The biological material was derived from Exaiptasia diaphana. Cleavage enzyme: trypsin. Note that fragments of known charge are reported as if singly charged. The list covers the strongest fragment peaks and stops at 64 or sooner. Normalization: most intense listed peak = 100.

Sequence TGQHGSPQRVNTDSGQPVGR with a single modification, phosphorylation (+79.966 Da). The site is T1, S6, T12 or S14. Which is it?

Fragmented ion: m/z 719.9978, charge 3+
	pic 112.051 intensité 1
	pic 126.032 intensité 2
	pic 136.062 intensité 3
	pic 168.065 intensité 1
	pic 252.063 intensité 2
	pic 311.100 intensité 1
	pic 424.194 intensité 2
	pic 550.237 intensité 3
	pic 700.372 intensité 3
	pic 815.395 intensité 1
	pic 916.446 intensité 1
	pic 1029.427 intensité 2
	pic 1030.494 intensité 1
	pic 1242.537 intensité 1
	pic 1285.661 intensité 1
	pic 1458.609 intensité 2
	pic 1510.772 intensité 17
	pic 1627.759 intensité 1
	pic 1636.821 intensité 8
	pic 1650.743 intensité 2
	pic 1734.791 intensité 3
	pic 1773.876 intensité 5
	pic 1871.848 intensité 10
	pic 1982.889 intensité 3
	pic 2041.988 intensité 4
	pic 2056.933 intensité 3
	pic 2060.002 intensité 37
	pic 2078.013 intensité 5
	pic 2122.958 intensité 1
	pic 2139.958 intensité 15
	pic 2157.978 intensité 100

The answer is S6, corresponding to TGQHGS(ph)PQRVNTDSGQPVGR. The ions y16 at 1734.791, y17 at 1871.848 and y19 at 2056.933 fit S6 and not T1. S6 fits y9 at 916.446, b9 at 1029.427 and y14 at 1510.772; the alternative, T12, fails to. y7 at 700.372, b13 at 1458.609 and y14 at 1510.772 can be explained by S6 but not by S14.

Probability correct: 99%
Identified fragments: 424.19 b4 | 550.24 b6-H3PO4 | 700.37 y7 | 815.40 y8 | 916.45 y9 | 1029.43 b9 | 1030.49 y10 | 1242.54 b11 | 1285.66 y12 | 1458.61 b13 | 1510.77 y14 | 1636.82 y16-H3PO4 | 1734.79 y16 | 1773.88 y17-H3PO4 | 1871.85 y17 | 1982.89 y18-NH3 | 2056.93 y19 | 2157.98 precursor